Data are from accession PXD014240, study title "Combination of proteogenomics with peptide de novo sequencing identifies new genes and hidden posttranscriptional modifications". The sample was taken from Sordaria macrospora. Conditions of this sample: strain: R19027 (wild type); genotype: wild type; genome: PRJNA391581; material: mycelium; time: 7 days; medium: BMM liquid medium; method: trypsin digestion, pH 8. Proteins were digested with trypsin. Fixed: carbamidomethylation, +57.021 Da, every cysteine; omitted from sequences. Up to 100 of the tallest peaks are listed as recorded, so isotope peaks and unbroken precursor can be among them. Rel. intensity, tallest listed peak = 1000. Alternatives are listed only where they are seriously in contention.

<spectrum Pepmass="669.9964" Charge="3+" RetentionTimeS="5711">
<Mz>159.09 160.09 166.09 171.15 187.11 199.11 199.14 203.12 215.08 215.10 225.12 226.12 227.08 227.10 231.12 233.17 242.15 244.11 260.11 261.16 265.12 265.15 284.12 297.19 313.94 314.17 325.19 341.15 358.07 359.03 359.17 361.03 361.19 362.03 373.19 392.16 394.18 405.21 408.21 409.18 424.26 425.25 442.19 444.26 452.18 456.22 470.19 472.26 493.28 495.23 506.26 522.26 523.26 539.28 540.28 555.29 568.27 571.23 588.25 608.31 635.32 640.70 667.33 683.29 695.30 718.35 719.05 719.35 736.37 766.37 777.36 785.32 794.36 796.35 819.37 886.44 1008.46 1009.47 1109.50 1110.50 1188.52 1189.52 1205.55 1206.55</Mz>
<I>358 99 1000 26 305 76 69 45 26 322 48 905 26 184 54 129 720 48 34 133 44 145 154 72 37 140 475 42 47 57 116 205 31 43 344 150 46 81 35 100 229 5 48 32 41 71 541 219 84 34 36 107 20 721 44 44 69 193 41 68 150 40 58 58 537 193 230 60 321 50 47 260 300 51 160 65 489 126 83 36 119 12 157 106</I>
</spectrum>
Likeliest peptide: LQMVYTPEGGEPQVVDVF (0.90)
Formula: C91H138N20O29S
Mass error: +0.7 ppm
Bond coverage: 8 of 17
From protein: Isocitrate dehydrogenase [NADP] (SMACR_06282, A0A8S8ZWI8)
Taxon: Sordaria macrospora
Measured neutral mass: 2006.967 Da
Order not shown by the fragments: L1-Q2, P7-E11, P12-D16
Fragment matches: 166.09 y1+, 265.15 y2+, 242.15 b2+, 373.19 b3+, 472.26 b4+, 635.32 b5+, 736.37 b6+, 1205.55 b11+, 225.12 b2-NH3+, 718.35 b6-H2O+, 719.35 b6-NH3+, 1188.52 b11-NH3+, 444.26 a4+, 284.12 int(PEG), 314.17 int(VVD), 325.19 int(PQV), 341.15 int(PEGG), 359.17 int(QMV), 394.18 int(MVY), 424.26 int(PQVV), 470.19 int(PEGGE), 495.23 int(MVYT), 539.28 int(PQVVD), 425.25 int(PQVV) iso1, 540.28 int(PQVVD) iso1, 1189.52 b11-NH3+ iso1, 1206.55 b11+ iso1